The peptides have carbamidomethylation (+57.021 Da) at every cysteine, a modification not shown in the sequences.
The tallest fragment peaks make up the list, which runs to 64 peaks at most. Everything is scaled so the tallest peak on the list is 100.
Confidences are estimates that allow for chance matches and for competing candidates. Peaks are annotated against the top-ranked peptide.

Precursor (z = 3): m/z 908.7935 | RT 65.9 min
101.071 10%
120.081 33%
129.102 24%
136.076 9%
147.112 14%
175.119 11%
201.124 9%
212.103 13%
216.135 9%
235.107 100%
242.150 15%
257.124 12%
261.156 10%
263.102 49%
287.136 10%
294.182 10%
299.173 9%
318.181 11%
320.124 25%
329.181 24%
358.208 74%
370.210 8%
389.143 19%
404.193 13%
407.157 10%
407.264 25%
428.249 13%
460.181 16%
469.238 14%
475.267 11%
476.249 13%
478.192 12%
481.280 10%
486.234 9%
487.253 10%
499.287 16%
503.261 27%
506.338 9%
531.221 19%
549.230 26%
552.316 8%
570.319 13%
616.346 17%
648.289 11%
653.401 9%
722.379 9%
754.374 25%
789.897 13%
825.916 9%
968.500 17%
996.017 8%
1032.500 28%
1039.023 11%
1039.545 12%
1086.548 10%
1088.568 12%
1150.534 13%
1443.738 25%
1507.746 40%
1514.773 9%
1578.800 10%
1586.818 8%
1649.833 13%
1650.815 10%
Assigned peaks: {"imm. Q": 101.071, "imm. F": 120.081, "y1-H2O+": 129.102, "imm. Y": 136.076, "y1+": 147.112, "int. SL": 201.124, "int. PN": 212.103, "int. SK": 216.135, "a2+": 235.107, "int. LQ": 242.150, "y2+": 261.156, "b2+": 263.102, "int. GSAA": 287.136, "int. QVA": 299.173, "b3+": 320.124, "int. SLQ": 329.181, "y3+": 358.208, "int. QVAA": 370.210, "b4-H2O+": 389.143, "b4+": 407.157, "int. VSLQ": 428.249, "b5-H2O+": 460.181, "y4-H2O+": 469.238, "int. PYSK": 476.249, "b5+": 478.192, "y4+": 487.253, "b6-H2O+": 531.221, "b6+": 549.230, "y13-CH4SO++": 722.379, "y13++": 754.374, "y14++": 789.897, "y9-CH4SO+": 968.500, "y9+": 1032.500, "y19++": 1039.023, "y20++": 1088.568, "y13-CH4SO+": 1443.738, "y13+": 1507.746, "y14-CH4SO+": 1514.773, "y15+": 1649.833}
Likeliest peptide: DFGSAAVSLQVAAPYSKPSM(+15.99)TLEPNK
Conf.: 99%
Mods: oxidation on M20 | Error: +4.0 ppm | Intensity explained: 72% | Bond coverage: 14 of 25 | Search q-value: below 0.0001 | From protein: CD276 antigen (CD276, Q5ZPR3) | Species: Homo sapiens | Precursor neutral mass: 2723.359 Da

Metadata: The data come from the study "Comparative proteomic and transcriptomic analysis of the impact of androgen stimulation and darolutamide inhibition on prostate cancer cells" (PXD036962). Sample source (organism): Homo sapiens. Recorded for this sample: strain: VCaP; material: prostate cancer cell line. Digestion: trypsin. These are HCD spectra acquired on Q Exactive Plus.